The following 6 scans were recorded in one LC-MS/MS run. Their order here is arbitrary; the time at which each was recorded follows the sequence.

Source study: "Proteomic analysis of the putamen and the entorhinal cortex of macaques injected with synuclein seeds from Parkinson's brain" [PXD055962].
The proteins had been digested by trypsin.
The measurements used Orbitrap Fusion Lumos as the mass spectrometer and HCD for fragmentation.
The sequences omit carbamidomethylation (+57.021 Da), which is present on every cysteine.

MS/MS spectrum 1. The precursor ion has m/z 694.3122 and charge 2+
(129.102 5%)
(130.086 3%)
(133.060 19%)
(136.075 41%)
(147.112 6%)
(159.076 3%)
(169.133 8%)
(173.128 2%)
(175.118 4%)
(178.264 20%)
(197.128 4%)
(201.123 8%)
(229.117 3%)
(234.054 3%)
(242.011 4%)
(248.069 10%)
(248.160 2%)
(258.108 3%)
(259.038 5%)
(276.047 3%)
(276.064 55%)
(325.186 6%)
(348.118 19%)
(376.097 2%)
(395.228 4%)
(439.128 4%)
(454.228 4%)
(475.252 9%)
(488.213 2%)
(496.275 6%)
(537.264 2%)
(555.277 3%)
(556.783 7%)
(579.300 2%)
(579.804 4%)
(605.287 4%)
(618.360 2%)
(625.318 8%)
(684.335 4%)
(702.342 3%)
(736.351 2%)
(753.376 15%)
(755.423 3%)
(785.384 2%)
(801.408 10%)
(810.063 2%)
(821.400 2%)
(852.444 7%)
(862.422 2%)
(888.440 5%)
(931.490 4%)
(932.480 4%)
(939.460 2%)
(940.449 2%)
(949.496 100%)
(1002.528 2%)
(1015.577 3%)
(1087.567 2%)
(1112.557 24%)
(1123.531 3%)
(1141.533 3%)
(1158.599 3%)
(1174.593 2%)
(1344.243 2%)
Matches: {"DCYPVQETFTK": "confident"}
What each peak is:
147.112,y1
248.160,y2
395.228,y3
496.275,y4
625.318,y5
753.376,y6
852.444,y7
949.496,y8
475.252,y8(2+)
1112.557,y9
556.783,y9(2+)
276.064,b2
439.128,b3
129.102,y1-H2O
130.086,y1-NH3
736.351,y6-NH3
931.490,y8-H2O
248.069,a2
169.133,internal-PV-CO
197.128,internal-PV
258.108,internal-QE
325.186,internal-PVQ
454.228,internal-PVQE
555.277,internal-PVQET
702.342,internal-PVQETF
136.075,immonium Y
RT (min): 45.3

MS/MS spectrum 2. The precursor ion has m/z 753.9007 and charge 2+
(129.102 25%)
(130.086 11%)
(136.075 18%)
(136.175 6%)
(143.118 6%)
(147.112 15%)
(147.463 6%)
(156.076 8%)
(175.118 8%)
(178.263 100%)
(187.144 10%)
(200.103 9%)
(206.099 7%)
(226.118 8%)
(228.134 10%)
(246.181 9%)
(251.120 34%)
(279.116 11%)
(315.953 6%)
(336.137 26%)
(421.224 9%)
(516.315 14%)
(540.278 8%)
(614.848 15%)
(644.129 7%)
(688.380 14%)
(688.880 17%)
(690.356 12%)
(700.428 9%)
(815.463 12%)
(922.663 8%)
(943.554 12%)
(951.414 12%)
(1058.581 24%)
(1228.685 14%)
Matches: {"MFGIDKDAIAQAVK": "confident"}
What each peak is:
147.112,y1
246.181,y2
516.315,y5
700.428,y7
815.463,y8
943.554,y9
1058.581,y10
1228.685,y12
614.848,y12(2+)
688.380,y13(2+)
279.116,b2
336.137,b3
129.102,y1-H2O
130.086,y1-NH3
251.120,a2
200.103,internal-AQ
688.880,y13(2+) iso1
RT (min): 55.0

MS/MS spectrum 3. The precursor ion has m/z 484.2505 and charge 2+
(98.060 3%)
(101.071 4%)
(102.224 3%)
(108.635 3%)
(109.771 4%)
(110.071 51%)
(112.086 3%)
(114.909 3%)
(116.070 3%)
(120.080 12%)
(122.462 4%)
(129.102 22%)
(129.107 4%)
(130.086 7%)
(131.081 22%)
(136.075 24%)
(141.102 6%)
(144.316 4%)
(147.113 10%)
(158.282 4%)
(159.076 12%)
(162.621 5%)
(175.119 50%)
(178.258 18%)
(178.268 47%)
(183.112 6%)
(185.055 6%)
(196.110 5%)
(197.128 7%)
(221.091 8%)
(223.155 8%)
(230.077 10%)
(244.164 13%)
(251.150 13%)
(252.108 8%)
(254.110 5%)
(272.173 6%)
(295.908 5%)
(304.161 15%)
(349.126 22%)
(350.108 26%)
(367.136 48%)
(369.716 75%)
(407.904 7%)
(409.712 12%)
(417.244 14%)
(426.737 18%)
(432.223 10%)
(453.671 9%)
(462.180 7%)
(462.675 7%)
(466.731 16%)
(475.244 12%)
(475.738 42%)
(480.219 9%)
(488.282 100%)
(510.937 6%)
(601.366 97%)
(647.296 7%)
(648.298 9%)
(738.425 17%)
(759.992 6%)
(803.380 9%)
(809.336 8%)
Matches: {"DNHLAIER": "confident"}
What each peak is:
175.119,y1
304.161,y2
417.244,y3
488.282,y4
601.366,y5
738.425,y6
369.716,y6(2+)
426.737,y7(2+)
230.077,b2
367.136,b3
480.219,b4
349.126,b3-H2O
350.108,b3-NH3
475.244,precursor-H2O(2+)
475.738,precursor-NH3(2+)
223.155,internal-HL-CO
251.150,internal-HL
252.108,internal-NH
110.071,immonium H
112.086,immonium R-NH3
RT (min): 24.3

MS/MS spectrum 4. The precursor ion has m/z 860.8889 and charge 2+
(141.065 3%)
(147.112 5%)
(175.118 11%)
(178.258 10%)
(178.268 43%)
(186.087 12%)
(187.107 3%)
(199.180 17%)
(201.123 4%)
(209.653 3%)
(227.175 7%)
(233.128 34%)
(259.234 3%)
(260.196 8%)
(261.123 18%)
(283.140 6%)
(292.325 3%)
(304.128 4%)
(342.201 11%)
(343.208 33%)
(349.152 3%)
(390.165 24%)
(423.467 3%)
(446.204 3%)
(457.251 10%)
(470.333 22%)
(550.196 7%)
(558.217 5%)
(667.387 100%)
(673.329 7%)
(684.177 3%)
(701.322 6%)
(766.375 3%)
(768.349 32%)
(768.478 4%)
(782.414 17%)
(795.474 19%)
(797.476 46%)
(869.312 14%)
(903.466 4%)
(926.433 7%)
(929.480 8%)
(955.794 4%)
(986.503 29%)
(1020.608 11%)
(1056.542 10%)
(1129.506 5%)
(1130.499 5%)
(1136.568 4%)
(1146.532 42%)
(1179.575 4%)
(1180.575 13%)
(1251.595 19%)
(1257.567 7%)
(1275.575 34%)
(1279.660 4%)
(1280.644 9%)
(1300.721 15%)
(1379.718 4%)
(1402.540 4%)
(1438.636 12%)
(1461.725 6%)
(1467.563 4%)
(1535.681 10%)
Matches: {"ANPYECGFDPLNPAR": "confident"}
What each peak is:
175.118,y1
343.208,y3
457.251,y4
667.387,y6
782.414,y7
929.480,y8
986.503,y9
1146.532,y10
1275.575,y11
1438.636,y12
1535.681,y13
768.349,y13(2+)
186.087,b2
283.140,b3
446.204,b4
1129.506,y10-NH3
1257.567,y11-H2O
558.217,b5-NH3
233.128,internal-PY-CO
261.123,internal-PY
390.165,internal-PYE
550.196,internal-PYEC
RT (min): 57.4

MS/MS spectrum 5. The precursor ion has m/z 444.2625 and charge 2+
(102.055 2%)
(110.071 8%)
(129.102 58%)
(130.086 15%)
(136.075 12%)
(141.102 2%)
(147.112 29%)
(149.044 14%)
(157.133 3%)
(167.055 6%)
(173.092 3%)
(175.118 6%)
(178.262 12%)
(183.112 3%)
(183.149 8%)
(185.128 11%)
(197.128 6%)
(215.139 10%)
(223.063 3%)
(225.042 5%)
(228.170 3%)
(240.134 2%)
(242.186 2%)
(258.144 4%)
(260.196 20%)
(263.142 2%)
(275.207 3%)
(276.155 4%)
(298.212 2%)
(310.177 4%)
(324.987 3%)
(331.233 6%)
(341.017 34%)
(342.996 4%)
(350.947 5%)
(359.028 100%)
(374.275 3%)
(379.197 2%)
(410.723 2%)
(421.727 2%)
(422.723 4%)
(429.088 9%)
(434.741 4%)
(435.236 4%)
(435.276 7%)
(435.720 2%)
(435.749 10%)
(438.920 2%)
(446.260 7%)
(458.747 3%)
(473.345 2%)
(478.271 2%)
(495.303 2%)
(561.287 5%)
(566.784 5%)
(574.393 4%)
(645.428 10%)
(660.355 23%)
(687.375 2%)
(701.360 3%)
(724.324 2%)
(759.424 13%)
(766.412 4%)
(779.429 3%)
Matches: {"KVVDGLEK": "confident"}
What each peak is:
147.112,y1
276.155,y2
446.260,y4
561.287,y5
660.355,y6
759.424,y7
228.170,b2
129.102,y1-H2O
130.086,y1-NH3
258.144,y2-H2O
435.749,precursor-NH3(2+)
102.055,immonium E
RT (min): 19.9

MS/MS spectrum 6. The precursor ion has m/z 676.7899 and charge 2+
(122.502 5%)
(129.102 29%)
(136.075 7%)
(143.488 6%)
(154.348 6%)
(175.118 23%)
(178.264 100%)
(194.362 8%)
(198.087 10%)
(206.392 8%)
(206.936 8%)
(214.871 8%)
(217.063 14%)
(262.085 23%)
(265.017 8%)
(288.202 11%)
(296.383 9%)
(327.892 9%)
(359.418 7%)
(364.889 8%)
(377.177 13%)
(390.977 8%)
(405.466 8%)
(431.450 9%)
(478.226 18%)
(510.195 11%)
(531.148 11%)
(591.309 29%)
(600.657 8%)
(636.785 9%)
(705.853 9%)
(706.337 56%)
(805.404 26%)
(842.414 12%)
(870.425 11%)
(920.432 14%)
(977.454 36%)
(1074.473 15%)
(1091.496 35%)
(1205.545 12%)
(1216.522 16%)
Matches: {"M(ox)NNGDVDLTSDR": "confident"}
What each peak is:
175.118,y1
377.177,y3
478.226,y4
591.309,y5
706.337,y6
805.404,y7
920.432,y8
977.454,y9
1091.496,y10
1205.545,y11
262.085,b2
1074.473,y10-NH3
198.087,b2-CH4SO
531.148,b5-NH3
RT (min): 27.7